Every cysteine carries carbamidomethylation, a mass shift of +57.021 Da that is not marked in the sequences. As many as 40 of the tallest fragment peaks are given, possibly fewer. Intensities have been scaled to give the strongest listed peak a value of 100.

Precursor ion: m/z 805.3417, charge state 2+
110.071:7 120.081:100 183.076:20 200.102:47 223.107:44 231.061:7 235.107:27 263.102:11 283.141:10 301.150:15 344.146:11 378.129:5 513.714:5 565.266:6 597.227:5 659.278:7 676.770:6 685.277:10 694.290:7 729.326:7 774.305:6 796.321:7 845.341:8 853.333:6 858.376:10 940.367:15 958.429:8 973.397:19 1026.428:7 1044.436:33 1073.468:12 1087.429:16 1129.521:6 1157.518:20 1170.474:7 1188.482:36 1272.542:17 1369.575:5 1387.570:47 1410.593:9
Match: AQTFSGHEDALDDFG
Reliability: 0.99
PTMs: none
Chemical formula: C69H96N18O27
Calculated monoisotopic mass: 1608.6692 Da
Explained intensity: 76%
Bond coverage: 9 of 14
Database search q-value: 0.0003
Observed mass: 1608.669 Da
Stretches of unproven order: A1-Q2, F4-H7, F14-G15
Peak assignments: 110.071 H immonium; 120.081 F immonium; 183.076 b2-NH3; 200.102 b2; 223.107 y2; 231.061 int. DD; 235.107 int. FS; 263.102 int. DF; 283.141 b3-H2O; 301.150 b3; 344.146 int. LDD; 378.129 int. DDF; 513.714 b10-H2O^2; 685.277 b13-H2O^2; 694.290 b13^2; 729.326 b7; 858.376 b8; 973.397 b9; 1026.428 b10-H2O; 1044.436 b10; 1129.521 a11; 1157.518 b11; 1272.542 b12; 1387.570 b13

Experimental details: Sample conditions: run type: standard; material: synthetic tryptic peptide pool. MS/MS on Orbitrap Fusion ETD, fragmentation by HCD. The sample consists of synthetic peptides.